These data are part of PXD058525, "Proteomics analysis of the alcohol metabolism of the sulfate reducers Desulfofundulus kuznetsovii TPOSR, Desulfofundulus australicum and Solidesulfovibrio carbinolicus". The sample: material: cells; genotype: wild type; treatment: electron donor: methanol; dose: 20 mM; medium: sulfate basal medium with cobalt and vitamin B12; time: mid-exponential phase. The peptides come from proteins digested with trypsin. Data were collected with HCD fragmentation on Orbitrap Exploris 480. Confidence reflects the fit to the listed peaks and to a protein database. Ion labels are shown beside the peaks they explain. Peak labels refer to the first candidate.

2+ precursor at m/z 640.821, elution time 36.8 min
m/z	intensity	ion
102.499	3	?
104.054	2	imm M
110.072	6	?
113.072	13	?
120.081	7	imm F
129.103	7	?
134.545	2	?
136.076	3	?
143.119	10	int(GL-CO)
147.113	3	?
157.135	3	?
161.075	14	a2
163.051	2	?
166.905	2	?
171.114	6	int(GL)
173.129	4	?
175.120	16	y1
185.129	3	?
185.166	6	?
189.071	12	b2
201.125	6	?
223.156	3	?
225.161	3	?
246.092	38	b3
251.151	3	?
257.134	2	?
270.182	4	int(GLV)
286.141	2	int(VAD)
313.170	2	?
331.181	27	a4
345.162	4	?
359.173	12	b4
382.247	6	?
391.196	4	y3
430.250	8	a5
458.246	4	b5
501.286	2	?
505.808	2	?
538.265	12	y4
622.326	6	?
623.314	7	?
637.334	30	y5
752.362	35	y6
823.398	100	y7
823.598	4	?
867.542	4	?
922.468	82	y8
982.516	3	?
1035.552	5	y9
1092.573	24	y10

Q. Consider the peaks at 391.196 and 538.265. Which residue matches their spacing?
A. The distance between the peaks is 147.069, which fits the residue mass of phenylalanine (F), 147.068.

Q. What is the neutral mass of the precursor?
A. 1279.627 Da, the result of (m/z minus 1.00728) times 2.

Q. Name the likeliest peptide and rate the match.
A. GMGLVADVFSER - confident, 99%

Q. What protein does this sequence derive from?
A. Amidophosphoribosyltransferase (purF, A0A4P6HLS4, Solidesulfovibrio carbinolicus), residues 51 to 62.